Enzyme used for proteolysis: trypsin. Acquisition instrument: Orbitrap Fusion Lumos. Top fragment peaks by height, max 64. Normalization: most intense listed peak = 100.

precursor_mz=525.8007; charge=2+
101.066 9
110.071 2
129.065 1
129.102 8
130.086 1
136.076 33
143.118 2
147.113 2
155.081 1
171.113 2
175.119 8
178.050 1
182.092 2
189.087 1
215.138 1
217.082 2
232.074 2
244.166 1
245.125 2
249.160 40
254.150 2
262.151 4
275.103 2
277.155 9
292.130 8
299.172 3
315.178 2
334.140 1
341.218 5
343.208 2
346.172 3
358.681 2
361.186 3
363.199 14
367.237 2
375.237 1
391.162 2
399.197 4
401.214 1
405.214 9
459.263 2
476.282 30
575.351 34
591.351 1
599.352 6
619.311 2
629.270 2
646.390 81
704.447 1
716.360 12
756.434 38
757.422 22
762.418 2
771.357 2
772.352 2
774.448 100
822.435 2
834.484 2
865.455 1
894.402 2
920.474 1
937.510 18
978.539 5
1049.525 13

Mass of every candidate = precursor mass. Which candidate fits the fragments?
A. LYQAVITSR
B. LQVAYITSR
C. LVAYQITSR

The answer is A, LYQAVITSR.

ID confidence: 0.99
Peak identities:
- 136.076: imm. Y
- 143.118: int. AV-CO
- 171.113: int. AV
- 175.119: y1
- 189.087: int. TS
- 215.138: int. IT
- 245.125: y2-NH3
- 249.160: a2
- 262.151: y2
- 277.155: b2
- 292.130: int. YQ
- 299.172: int. QAV
- 346.172: y3-NH3
- 363.199: y3
- 405.214: b3
- 476.282: y4
- 575.351: y5
- 646.390: y6
- 756.434: y7-H2O
- 757.422: y7-NH3
- 774.448: y7
- 937.510: y8